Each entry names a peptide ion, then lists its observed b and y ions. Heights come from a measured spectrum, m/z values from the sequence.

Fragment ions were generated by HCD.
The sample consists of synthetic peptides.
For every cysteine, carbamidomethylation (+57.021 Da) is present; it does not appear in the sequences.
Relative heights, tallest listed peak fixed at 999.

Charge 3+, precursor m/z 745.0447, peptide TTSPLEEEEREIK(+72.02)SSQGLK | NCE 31
147.113 ... 783 = y1
203.103 ... 574 = b2
223.142 ... 22 = y4^2
260.197 ... 59 = y2
290.135 ... 12 = b3
310.174 ... 20 = y6^2
317.218 ... 149 = y3
387.187 ... 211 = b4
410.232 ... 27 = y7^2
445.277 ... 54 = y4
532.309 ... 114 = y5
609.346 ... 121 = y10^2
619.341 ... 249 = y6
629.314 ... 18 = b6
673.867 ... 179 = y11^2
738.389 ... 715 = y12^2
802.910 ... 338 = y13^2
819.457 ... 117 = y7
867.431 ... 714 = y14^2
894.929 ... 36 = b15^2
923.973 ... 641 = y15^2
972.500 ... 926 = y16^2
987.469 ... 31 = b17^2
1016.016 ... 999 = y17^2
1066.540 ... 114 = y18^2
1217.685 ... 30 = y10
1701.818 ... 47 = b14
1733.855 ... 42 = y14

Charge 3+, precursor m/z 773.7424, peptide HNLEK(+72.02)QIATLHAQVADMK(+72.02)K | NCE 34
147.113 ... 565 = y1
252.109 ... 999 = b2
347.229 ... 511 = y2
347.680 ... 108 = b5^2
365.193 ... 161 = b3
411.709 ... 90 = b6^2
468.251 ... 94 = b7^2
478.269 ... 379 = y3
494.236 ... 210 = b4
503.769 ... 57 = b8^2
550.282 ... 203 = y9^2
593.296 ... 165 = y4
657.348 ... 77 = y11^2
664.333 ... 204 = y5
679.365 ... 101 = b11^2
694.352 ... 222 = b5
714.883 ... 113 = b12^2
763.402 ... 283 = y6
778.913 ... 147 = b13^2
822.410 ... 320 = b6
828.447 ... 76 = b14^2
891.460 ... 209 = y7
913.496 ... 138 = y15^2
921.479 ... 207 = b16^2
935.495 ... 233 = b7
962.498 ... 581 = y8
1006.532 ... 158 = b8
1091.580 ... 185 = y18^2
1099.556 ... 378 = y9
1212.641 ... 102 = y10
1220.663 ... 159 = b10
1313.688 ... 155 = y11
1384.725 ... 136 = y12
1497.809 ... 62 = y13

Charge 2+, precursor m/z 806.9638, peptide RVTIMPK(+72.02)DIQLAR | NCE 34
175.119 ... 999 = y1
246.156 ... 82 = y2
470.309 ... 54 = b4
507.276 ... 44 = b8^2
572.313 ... 68 = y9^2
600.383 ... 823 = y5
601.349 ... 229 = b5
898.518 ... 63 = b7
1012.579 ... 319 = y8
1013.545 ... 865 = b8
1126.629 ... 140 = b9
1143.619 ... 101 = y9
1254.688 ... 140 = b10
1256.703 ... 75 = y10
1357.751 ... 140 = y11
1367.771 ... 60 = b11
1438.809 ... 177 = b12
1456.819 ... 187 = y12

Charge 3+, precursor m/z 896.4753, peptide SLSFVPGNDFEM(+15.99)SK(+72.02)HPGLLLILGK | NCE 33
147.113 ... 366 = y1
201.123 ... 999 = b2
204.134 ... 415 = y2
288.155 ... 696 = b3
317.218 ... 767 = y3
430.302 ... 419 = y4
435.224 ... 141 = b4
534.292 ... 148 = b5
543.386 ... 237 = y5
656.471 ... 156 = y6
826.576 ... 179 = y8
923.629 ... 627 = y9
1060.688 ... 260 = y10
1077.567 ... 245 = y19^2
1347.836 ... 111 = y12

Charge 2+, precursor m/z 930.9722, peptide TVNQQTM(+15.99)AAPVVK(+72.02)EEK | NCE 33
147.113 ... 122 = y1
201.123 ... 162 = b2
276.155 ... 113 = y2
315.166 ... 115 = b3
405.198 ... 96 = y3
443.225 ... 256 = b4
605.314 ... 438 = y4
704.383 ... 229 = y5
803.451 ... 45 = y6
900.504 ... 999 = y7
971.541 ... 353 = y8
1042.578 ... 345 = y9
1189.613 ... 162 = y10
1290.661 ... 226 = y11
1418.720 ... 39 = y12

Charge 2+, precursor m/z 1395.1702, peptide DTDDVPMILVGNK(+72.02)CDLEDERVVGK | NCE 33
204.134 ... 143 = y2
217.082 ... 326 = b2
332.109 ... 271 = b3
447.136 ... 999 = b4
546.204 ... 560 = b5
643.257 ... 229 = b6
687.415 ... 779 = y6
887.382 ... 166 = b8
1000.466 ... 169 = b9
1044.568 ... 240 = y9
1159.595 ... 184 = y10
1690.807 ... 184 = y14

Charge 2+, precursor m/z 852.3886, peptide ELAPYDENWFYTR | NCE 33
175.119 ... 226 = y1
243.134 ... 546 = b2
276.167 ... 159 = y2
314.171 ... 42 = b3
439.230 ... 258 = y3
586.298 ... 392 = y4
695.807 ... 382 = y10^2
731.325 ... 36 = y11^2
772.378 ... 261 = y5
886.421 ... 365 = y6
1015.463 ... 394 = y7
1130.490 ... 795 = y8
1293.553 ... 602 = y9
1390.606 ... 999 = y10
1461.643 ... 143 = y11

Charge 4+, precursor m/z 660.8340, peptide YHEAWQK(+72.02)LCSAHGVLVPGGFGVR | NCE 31
175.119 ... 313 = y1
239.642 ... 48 = y4^2
301.130 ... 212 = b2
331.209 ... 79 = y3
339.159 ... 22 = b7^3
345.190 ... 973 = y7^2
430.172 ... 172 = b3
478.277 ... 16 = y4
501.209 ... 64 = b4
508.235 ... 65 = b7^2
535.299 ... 99 = y5
564.777 ... 69 = b8^2
592.320 ... 491 = y6
618.298 ... 20 = b15^3
644.793 ... 6 = b9^2
651.321 ... 64 = b16^3
687.289 ... 52 = b5
689.373 ... 999 = y7
788.441 ... 14 = y8
815.347 ... 92 = b6
901.525 ... 14 = y9
1015.463 ... 85 = b7
1082.026 ... 17 = b19^2
1128.547 ... 26 = b8
1265.711 ... 11 = y13

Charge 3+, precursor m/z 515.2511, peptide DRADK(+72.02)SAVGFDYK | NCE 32
147.113 ... 213 = y1
229.603 ... 5 = b4^2
272.135 ... 61 = b2
286.639 ... 2 = y4^2
310.176 ... 566 = y2
329.661 ... 129 = b5^2
343.172 ... 56 = b3
373.177 ... 194 = b6^2
408.696 ... 88 = b7^2
425.203 ... 127 = y3
458.199 ... 324 = b4
486.741 ... 16 = b9^2
543.777 ... 2 = y9^2
572.271 ... 122 = y4
629.293 ... 999 = y5
658.315 ... 235 = b5
728.361 ... 686 = y6
745.348 ... 352 = b6
799.398 ... 192 = y7
816.385 ... 547 = b7
886.430 ... 82 = y8
915.453 ... 34 = b8
972.474 ... 9 = b9